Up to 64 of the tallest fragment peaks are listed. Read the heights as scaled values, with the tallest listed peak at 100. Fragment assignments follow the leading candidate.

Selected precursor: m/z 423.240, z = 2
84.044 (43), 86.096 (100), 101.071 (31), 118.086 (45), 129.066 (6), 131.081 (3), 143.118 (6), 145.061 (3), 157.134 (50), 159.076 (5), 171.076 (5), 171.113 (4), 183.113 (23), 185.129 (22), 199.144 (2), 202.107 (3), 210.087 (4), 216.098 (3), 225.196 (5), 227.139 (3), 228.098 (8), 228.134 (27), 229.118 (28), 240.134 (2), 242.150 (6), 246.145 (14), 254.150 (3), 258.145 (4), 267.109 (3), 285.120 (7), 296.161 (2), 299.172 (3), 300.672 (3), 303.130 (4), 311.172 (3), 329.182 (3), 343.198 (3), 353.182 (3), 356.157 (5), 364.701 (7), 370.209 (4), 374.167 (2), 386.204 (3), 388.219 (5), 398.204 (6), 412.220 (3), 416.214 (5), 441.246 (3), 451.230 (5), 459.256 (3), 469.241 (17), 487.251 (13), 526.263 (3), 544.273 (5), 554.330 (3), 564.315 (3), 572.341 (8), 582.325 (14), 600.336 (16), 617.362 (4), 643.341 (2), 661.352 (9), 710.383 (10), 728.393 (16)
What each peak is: 118.09 = y1 | 246.15 = y2 | 661.35 = y7 | 185.13 = b2 | 242.15 = b3 | 343.20 = b4 | 487.25 = b6 | 600.34 = b7 | 728.39 = b8 | 228.13 = y2-18 | 229.12 = y2-17 | 643.34 = y7-18 | 412.22 = b5-18 | 469.24 = b6-18 | 582.33 = b7-18 | 710.38 = b8-18 | 157.13 = a2 | 459.26 = a6 | 572.34 = a7 | 131.08 = internal GT-28 | 143.12 = internal LG-28 | 145.06 = internal SG | 159.08 = internal GT | 171.11 = internal LG | 240.13 = internal SGI-18 | 258.15 = internal SGI | 299.17 = internal GIQ | 303.13 = internal GTSG | 386.20 = internal SGIQ | 84.04 = imm(Q-17) | 86.10 = imm(L/I) | 101.07 = imm(Q)
What it could be:
#1 ALGTSGIQV (prob. 0.99)
Mods: none | Backbone bonds with an ion: 6 of 8 | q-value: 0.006 | Protein: Transcription factor Sp1 (SP1, P08047) | Taxon: Homo sapiens

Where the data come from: The sample was sourced from Homo sapiens. The sample: run type: fraction series; strain: SK-N-MC expressing HLA-A*02:01; material: cells; health: Ewing sarcoma; treatment: interferon gamma; dose: 100 IU/mL; time: 24 h; extract: HLA class I peptides (bb7.2 immunoprecipitation); fraction: 7. Note that the peptides were measured with no protease digestion. Spectra were recorded on Orbitrap Fusion using HCD fragmentation.